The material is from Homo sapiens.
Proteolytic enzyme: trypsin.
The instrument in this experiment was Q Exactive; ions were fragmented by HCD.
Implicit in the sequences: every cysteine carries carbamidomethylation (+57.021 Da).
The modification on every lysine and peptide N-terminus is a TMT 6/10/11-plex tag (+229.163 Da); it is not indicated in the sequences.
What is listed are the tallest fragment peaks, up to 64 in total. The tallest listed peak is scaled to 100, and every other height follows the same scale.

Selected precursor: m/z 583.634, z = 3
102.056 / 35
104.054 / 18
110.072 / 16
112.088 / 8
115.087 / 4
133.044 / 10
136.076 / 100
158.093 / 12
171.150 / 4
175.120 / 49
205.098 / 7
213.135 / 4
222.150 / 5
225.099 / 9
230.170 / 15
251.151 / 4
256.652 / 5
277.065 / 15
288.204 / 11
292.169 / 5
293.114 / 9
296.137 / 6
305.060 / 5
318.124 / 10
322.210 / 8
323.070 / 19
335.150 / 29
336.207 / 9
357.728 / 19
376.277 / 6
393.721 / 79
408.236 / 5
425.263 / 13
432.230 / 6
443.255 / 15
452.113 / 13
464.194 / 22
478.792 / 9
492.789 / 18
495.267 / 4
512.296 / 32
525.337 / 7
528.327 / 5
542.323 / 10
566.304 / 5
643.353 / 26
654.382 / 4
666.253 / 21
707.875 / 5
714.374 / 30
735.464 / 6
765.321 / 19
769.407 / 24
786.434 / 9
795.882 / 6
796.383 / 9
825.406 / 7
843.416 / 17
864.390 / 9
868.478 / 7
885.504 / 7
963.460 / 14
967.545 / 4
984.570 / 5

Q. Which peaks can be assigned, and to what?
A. 393.721 -> b5++, 175.120 -> y1, 102.056 -> Imm-E, 335.150 -> y2, 643.353 -> b10++, 769.407 -> b5-NH3, 464.194 -> y3, 666.253 -> y5, 765.321 -> y6, 492.789 -> b7++, 443.255 -> b6++, 230.170 -> tag ion, 963.460 -> y8, 158.093 -> y1-NH3, 542.323 -> b8++, 133.044 -> Imm-C(cam), 318.124 -> y2-NH3, 786.434 -> b5, 336.207 -> b4++, 864.390 -> y7, 112.088 -> Imm-R-NH3, 868.478 -> b6-NH3, 885.504 -> b6, 525.337 -> b3-NH3, 222.150 -> b2++, 984.570 -> b7, 707.875 -> b11++, 654.382 -> b4-NH3, 967.545 -> b7-NH3

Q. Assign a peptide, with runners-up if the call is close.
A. GRVEDVVVSDECR, high, 99%

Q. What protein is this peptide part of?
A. Glucosamine 6-phosphate N-acetyltransferase (GNPNAT1, Q96EK6), residues 117 to 129.